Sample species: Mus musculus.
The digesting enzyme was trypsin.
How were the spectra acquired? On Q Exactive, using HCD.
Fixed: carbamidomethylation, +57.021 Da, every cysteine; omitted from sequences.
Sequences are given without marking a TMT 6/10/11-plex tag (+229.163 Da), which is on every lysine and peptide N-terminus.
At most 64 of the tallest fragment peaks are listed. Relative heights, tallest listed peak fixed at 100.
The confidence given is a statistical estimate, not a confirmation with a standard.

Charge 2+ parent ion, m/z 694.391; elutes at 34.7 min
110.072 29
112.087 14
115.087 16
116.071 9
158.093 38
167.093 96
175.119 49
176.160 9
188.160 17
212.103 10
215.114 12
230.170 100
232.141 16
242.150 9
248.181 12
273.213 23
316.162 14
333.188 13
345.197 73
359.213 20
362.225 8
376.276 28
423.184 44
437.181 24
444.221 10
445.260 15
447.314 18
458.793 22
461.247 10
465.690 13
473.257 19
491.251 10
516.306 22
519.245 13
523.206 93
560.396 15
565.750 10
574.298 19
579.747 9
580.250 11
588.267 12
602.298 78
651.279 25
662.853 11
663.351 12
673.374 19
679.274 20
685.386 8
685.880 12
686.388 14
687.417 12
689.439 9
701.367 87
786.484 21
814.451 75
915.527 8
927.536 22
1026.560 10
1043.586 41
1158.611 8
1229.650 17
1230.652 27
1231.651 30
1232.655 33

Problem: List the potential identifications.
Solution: DQEVLLQTGR
Assignment confidence: near certain
Not ruled out: n/a

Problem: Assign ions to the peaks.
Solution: imm(R-NH3) (112.087), y1-NH3 (158.093), y1 (175.119), y2-NH3 (215.114), cleaved tag (230.170), y2 (232.141), int. LQ (242.150), y3-NH3 (316.162), y3 (333.188), b1 (345.197), y4-NH3 (444.221), a2 (445.260), y4 (461.247), b2 (473.257), b3 (602.298), a4 (673.374), prec-H2O++ (685.386), prec-NH3++ (685.880), prec-NH3++ iso1 (686.388), y6 (687.417), b4 (701.367), y7 (786.484), b5 (814.451), y8 (915.527), b6 (927.536), y9-NH3 (1026.560), y9 (1043.586)

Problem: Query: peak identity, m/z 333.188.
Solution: The peak at m/z 333.188 belongs to y3, i.e. the last 3 residues (TGR), charge 1+.